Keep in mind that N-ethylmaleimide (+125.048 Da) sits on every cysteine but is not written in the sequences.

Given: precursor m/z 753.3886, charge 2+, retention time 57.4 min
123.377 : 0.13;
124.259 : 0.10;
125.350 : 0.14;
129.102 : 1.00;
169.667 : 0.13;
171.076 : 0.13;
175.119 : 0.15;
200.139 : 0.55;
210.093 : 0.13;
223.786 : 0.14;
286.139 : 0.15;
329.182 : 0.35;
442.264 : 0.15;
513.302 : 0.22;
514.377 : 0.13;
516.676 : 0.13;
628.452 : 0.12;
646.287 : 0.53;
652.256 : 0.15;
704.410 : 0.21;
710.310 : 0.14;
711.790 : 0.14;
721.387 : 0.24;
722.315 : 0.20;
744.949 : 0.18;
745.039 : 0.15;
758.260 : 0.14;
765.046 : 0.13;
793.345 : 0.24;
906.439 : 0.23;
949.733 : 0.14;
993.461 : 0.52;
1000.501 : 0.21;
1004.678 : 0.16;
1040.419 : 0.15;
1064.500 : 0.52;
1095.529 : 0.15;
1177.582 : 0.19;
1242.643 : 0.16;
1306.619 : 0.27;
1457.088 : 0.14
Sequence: AKEIASLANEM[Oxidation]NAK (0.99)
Modified residues: oxidation on M11 | Theoretical neutral mass: 1504.7555 Da | Explained intensity: 53% | Backbone bonds with an ion: 7 of 13 | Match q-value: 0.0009 | Order not shown by the fragments: A1-K2, N9-K14
Labelled peaks: 129.102 [y1-18] | 200.139 [b2] | 329.182 [b3] | 442.264 [b4] | 513.302 [b5] | 721.387 [p-64^2] | 722.315 [y6] | 793.345 [y7] | 906.439 [y8] | 993.461 [y9] | 1000.501 [y10-64] | 1064.500 [y10] | 1177.582 [y11] | 1306.619 [y12]

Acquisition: The sample is from Drosophila melanogaster. Peptides were produced with trypsin as the protease. For these measurements the instrument was Q Exactive Plus and fragmentation was done by HCD.